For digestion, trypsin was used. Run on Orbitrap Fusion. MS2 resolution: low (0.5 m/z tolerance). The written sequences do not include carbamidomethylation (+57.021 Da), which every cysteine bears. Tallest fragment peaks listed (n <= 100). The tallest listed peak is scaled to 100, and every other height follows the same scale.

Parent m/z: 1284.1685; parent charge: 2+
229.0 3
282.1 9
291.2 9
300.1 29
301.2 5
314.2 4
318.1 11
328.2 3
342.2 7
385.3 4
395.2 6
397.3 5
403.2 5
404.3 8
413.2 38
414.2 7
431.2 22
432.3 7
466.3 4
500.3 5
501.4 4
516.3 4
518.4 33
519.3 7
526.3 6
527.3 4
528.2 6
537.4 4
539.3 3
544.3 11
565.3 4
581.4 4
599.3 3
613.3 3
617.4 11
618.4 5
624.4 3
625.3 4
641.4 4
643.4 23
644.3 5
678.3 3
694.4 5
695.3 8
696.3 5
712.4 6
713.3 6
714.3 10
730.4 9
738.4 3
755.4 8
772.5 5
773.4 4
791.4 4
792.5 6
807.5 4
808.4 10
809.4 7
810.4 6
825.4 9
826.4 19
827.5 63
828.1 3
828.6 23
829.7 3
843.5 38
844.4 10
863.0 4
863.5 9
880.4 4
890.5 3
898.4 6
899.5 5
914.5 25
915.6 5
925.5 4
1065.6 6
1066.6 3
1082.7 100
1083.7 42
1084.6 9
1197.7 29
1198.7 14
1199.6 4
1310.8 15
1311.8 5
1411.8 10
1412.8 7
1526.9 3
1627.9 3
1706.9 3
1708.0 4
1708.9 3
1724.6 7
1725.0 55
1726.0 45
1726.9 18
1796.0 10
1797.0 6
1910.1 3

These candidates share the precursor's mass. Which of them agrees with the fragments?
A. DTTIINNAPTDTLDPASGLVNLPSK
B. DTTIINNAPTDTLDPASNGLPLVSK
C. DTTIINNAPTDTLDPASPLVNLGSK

DTTIINNAPTDTLDPASPLVNLGSK, candidate C.

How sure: 0.99
Annotated peaks:
* 291.2 = y3
* 404.3 = y4
* 518.4 = y5
* 617.4 = y6
* 730.4 = y7
* 827.5 = y8
* 914.5 = y9
* 1082.7 = y11
* 1197.7 = y12
* 1310.8 = y13
* 1411.8 = y14
* 1526.9 = y15
* 1627.9 = y16
* 1725.0 = y17
* 863.0 = y17^2+
* 1796.0 = y18
* 1910.1 = y19
* 318.1 = b3
* 431.2 = b4
* 544.3 = b5
* 772.5 = b7
* 843.5 = b8
* 500.3 = y5-H2O
* 712.4 = y7-H2O
* 1065.6 = y11-NH3
* 1706.9 = y17-H2O
* 1708.0 = y17-NH3
* 300.1 = b3-H2O
* 413.2 = b4-H2O
* 526.3 = b5-H2O
* 641.4 = b6-NH3
* 755.4 = b7-NH3
* 825.4 = b8-H2O
* 826.4 = b8-NH3
* 403.2 = a4
* 516.3 = a5
* 432.3 = b4 M+1
* 519.3 = y5 M+1
* 618.4 = y6 M+1
* 773.4 = b7 M+1
* 844.4 = b8 M+1
* 915.6 = y9 M+1
* 1066.6 = y11-NH3 M+1
* 1083.7 = y11 M+1
* 1198.7 = y12 M+1
* 1311.8 = y13 M+1
* 1412.8 = y14 M+1
* 1708.9 = y17-NH3 M+1
* 1726.0 = y17 M+1
* 1797.0 = y18 M+1